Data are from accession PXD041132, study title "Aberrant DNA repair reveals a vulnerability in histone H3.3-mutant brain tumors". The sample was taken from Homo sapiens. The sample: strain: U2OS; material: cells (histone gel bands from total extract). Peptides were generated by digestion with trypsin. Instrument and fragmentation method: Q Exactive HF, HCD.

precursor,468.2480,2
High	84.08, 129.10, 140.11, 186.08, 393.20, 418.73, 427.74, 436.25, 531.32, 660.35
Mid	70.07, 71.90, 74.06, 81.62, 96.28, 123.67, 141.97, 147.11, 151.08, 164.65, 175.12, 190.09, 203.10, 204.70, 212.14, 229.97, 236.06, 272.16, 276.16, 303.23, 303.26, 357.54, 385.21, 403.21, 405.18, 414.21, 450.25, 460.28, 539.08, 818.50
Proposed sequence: M(ox)KEAK(prop)EK
ID confidence: 0.90
Mods: oxidation on M1 and propionylation on K5
Theoretical neutral mass: 934.4794 Da
Explained intensity: 36%
Bond coverage: 5 of 6
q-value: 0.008
From protein: Small ribosomal subunit protein eS6 (RPS6, P62753)
Protein positions: 217-223
Protein's organism: Homo sapiens
Precursor neutral mass: 934.481 Da
Assignments:
K-NH3 immonium 84.08
y1-H2O 129.10
y1 147.11
b2-CH4SO 212.14
y2 276.16
b3 405.18
parent-CH4SO++ 436.25
y3 460.28
y4 531.32
y5 660.35